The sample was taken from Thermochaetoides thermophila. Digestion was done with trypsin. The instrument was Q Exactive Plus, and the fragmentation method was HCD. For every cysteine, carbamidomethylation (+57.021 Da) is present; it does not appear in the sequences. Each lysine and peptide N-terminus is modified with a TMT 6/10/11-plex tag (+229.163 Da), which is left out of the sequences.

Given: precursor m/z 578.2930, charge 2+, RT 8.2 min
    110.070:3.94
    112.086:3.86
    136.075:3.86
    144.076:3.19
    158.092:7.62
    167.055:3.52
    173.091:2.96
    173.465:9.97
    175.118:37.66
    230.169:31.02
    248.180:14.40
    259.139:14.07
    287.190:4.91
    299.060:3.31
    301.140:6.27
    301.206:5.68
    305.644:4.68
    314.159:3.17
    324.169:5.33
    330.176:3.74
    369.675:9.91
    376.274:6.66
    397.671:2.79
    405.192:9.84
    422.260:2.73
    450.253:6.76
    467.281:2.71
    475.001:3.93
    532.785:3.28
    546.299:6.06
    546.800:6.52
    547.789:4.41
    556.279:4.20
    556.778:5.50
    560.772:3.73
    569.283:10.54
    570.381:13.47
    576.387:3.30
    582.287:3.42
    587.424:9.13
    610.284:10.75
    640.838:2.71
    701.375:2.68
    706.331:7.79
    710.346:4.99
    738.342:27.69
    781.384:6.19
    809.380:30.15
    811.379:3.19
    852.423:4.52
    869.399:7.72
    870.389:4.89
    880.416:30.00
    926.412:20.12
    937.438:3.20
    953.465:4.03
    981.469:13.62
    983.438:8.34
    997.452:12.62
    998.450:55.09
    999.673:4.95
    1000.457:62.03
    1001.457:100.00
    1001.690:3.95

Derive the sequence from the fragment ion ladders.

The precursor sits at m/z 578.2930 with charge 2+, so the neutral mass is 1154.571 Da.

Series: y; read from: C-terminus; start: water plus a proton (19.018):
y1 175.118: +156.100 = R
y(n) 546.299: +371.181 = an unread stretch
y(n) 706.331: +160.032 = C(+57.02)
y(n) 869.399: +163.068 = Y
Remainder from the last y ion to MH+: 286.18 = G with the terminal +229.16

In the b series, reading runs from the N-terminus and begins at a proton (1.007):
b1 287.190: +286.183 = G with the terminal +229.16
b2 450.253: +163.063 = Y
b3 610.284: +160.031 = C(+57.02)
b4 738.342: +128.058 = Q
b5 809.380: +71.038 = A
b6 880.416: +71.036 = A
b7 981.469: +101.053 = T
From the last b ion to the whole peptide (MH+ - H2O): 156.10 = R

It matches GYCQAATR, which is 1154.571 Da by calculation.

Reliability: 99%
Fragment matches: {"Imm-R-17": 112.086, "Imm-Y": 136.075, "y1-17": 158.092, "y1": 175.118, "tag ion": 230.169, "y2-17": 259.139, "b1": 287.190, "y3-17": 330.176, "a2": 422.260, "b2": 450.253, "y5": 546.299, "precursor-18(2+)": 569.283, "a3": 582.287, "b3": 610.284, "y6": 706.331, "a4": 710.346, "b4": 738.342, "a5": 781.384, "b5": 809.380, "a6": 852.423, "y7": 869.399, "b6": 880.416, "a7": 953.465, "b7": 981.469}